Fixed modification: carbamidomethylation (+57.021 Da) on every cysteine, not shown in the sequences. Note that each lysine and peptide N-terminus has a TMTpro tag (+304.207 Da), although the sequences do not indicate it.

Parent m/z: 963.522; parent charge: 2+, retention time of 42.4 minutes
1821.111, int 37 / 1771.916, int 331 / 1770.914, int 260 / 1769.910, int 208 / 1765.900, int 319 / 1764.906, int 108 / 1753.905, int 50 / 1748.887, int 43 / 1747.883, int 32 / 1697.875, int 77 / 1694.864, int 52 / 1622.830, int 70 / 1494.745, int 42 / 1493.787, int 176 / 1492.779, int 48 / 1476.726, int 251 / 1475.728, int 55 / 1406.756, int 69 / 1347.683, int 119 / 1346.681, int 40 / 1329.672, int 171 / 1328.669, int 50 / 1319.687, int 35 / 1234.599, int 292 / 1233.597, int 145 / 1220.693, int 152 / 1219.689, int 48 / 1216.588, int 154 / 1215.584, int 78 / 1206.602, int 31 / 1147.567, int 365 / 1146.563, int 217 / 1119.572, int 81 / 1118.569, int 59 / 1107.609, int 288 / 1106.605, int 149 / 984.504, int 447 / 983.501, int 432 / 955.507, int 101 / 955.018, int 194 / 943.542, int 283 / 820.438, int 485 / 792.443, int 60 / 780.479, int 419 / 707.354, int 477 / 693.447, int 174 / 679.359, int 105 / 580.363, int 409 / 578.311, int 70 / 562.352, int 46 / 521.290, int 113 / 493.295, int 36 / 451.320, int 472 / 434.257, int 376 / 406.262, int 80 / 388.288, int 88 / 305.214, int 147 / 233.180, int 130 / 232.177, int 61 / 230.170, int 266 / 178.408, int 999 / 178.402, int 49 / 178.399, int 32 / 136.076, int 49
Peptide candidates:
* ESGELYYSIEK (confident)
Mods: only the fixed ones
Share of listed intensity explained: 51%
Protein: TP53-binding protein 1 (TP53BP1, Q12888)
Position in protein: 1564-1574
Protein's organism: Homo sapiens
Observed mass: 1925.029 Da
Residues whose order the peaks leave open: none
Identified fragments: 136.076 [immonium Y]; 305.214 [cleaved tag]; 406.262 [a1]; 434.257 [b1]; 451.320 [y1]; 493.295 [a2]; 521.290 [b2]; 562.352 [y2-H2O]; 578.311 [b3]; 580.363 [y2]; 679.359 [a4]; 693.447 [y3]; 707.354 [b4]; 780.479 [y4]; 792.443 [a5]; 820.438 [b5]; 943.542 [y5]; 955.507 [a6]; 983.501 [b6]; 984.504 [b6 isotope]; 1106.605 [y6]; 1118.569 [a7]; 1119.572 [a7 isotope]; 1146.563 [b7]; 1215.584 [b8-H2O]; 1219.689 [y7]; 1233.597 [b8]; 1328.669 [b9-H2O]; 1346.681 [b9]; 1475.728 [b10]; 1492.779 [y10]

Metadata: The sample was sourced from Homo sapiens. The protease here was trypsin. Instrument: Orbitrap Fusion Lumos, HCD.